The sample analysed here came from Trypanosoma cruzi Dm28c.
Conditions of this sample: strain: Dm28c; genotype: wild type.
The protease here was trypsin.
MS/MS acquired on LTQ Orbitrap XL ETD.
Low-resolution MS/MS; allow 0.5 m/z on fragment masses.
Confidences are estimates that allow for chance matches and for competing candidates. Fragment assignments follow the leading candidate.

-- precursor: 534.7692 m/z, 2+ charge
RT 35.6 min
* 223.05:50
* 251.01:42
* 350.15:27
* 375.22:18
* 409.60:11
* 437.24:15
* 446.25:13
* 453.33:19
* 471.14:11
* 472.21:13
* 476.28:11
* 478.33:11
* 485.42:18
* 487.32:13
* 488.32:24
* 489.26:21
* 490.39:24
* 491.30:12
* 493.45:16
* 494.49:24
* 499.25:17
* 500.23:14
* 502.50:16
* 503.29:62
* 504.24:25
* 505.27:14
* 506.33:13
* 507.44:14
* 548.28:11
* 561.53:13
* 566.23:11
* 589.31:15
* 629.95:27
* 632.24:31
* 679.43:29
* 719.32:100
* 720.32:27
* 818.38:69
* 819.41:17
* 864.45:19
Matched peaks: y3 at 375.22; y4 at 446.25; y5 at 503.29; y6 at 632.24; y7 at 719.32; y8 at 818.38; b2 at 251.01; b3 at 350.15; b4 at 437.24; b5 at 566.23; b5-H2O at 548.28; a2 at 223.05; y5+i at 504.24; y7+i at 720.32; y8+i at 819.41
Candidates: {"SYVSEGASLR": 0.99}
Modifications: none; Molecular formula: C45H73N13O17; Calculated monoisotopic mass: 1067.5247 Da; Precursor error: -0.8 ppm; Explained intensity: 55%; Backbone bonds with an ion: 6 of 9; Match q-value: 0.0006; Protein: RRM domain-containing protein (TCDM_01744, V5BNU6); Location: 108-117; Taxon: Trypanosoma cruzi; Measured neutral mass: 1067.524 Da